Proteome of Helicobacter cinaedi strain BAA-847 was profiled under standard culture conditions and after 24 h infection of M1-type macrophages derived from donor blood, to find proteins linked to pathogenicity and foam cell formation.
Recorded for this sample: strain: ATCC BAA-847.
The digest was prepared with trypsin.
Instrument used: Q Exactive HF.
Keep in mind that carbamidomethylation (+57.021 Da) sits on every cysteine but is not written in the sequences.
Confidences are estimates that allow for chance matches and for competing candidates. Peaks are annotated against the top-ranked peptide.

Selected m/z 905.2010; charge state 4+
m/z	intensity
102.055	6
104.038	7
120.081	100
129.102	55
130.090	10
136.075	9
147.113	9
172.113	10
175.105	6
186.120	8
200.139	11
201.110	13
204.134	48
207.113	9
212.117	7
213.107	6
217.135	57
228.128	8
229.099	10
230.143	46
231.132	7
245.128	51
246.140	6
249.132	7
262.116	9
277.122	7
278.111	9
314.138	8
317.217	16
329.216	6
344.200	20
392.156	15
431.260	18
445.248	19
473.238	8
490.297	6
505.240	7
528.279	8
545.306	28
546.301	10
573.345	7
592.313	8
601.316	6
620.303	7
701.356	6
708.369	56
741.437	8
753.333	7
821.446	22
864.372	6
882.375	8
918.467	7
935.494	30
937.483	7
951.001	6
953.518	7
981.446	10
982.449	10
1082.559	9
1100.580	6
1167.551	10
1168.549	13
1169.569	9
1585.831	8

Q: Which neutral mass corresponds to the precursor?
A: M = (m/z − 1.00728) × 4 = 3616.775 Da.

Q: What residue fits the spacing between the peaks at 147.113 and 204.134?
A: For a gap of 57.021, the match is glycine (G), with residue mass 57.021.

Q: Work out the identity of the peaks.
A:
ion	m/z
y1 +K	147.113
y2 +G	204.134
y3 +I	317.217
y4 +N	431.260
y5 +N	545.306
y6 +Y	708.369
y7 +L	821.446
y8 +N	935.494
y9 +F	1082.559
b2 +ML	245.128
b3 +V	344.200
b4 +T	445.248
b5 +K	573.345
b7 +PA	741.437
b9 +PD	953.518
b10 +F	1100.580
b11(2+) +T	601.316
b13(2+) +AE	701.356
b15 +AI	1585.831
y1-H2O	129.102
y5-NH3	528.279
y8-NH3	918.467
b11-H2O(2+)	592.313
a2	217.135
int KA	200.139
int FN	262.116
int VTK	329.216
int YNN	392.156
int NLYN	505.240
imm. E	102.055
imm. F	120.081
imm. Y	136.075

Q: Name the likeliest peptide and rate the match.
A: MLVTKPAPDFTAEAIKADGTFEDSFNLYNNIGK
Probability: 99%
Other candidates: none in contention
Looks chimeric with: GINDELSVVEGMQFDR [z=2] - y6 753.333, y7 882.375, y8 981.446, y10 1167.551